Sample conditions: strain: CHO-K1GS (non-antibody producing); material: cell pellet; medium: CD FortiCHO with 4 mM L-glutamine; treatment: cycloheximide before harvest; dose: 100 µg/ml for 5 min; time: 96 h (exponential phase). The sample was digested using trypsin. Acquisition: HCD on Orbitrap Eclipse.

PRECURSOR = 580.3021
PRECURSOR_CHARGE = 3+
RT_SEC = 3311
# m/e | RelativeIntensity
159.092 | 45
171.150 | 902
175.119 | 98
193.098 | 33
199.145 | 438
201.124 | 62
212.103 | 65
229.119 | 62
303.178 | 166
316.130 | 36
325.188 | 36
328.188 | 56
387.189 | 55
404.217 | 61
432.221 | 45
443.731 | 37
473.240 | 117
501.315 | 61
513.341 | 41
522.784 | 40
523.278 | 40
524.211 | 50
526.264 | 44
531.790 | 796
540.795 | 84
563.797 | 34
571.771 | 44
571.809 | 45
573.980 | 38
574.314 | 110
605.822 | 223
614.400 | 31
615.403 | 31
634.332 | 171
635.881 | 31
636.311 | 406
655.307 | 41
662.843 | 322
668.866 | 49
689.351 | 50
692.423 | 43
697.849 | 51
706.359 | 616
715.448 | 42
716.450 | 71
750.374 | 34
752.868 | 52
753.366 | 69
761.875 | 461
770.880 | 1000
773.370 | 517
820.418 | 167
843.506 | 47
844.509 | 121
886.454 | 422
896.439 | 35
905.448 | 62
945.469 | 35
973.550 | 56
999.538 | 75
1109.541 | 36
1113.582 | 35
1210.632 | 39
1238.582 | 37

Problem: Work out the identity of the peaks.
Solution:
mz,ion
175.119,y1 +R
303.178,y2 +Q
432.221,y3 +E
636.311,y5 +GF
773.370,y6 +H
387.189,y6^2
886.454,y7 +L
443.731,y7^2
999.538,y8 +I
1113.582,y9 +N
1210.632,y10 +P
605.822,y10^2
634.332,y11^2 +G
662.843,y12^2 +G
706.359,y13^2 +S
770.880,y14^2 +E
820.418,y15^2 +V
199.145,b2 +VV
328.188,b3 +E
697.849,y13-NH3^2
761.875,y14-H2O^2
171.150,a2
201.124,int(VE-CO)
212.103,int(PN)
229.119,int(VE)
325.188,int(PNI)

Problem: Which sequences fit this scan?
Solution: VVESGGPNILHGFEQR
Reliability: near certain, 99%
Apparently also in the isolation window: WEQTLGAVVR [z=2] - b2 316.130, y5 501.315, y6 614.400, y7 715.448, y8 843.506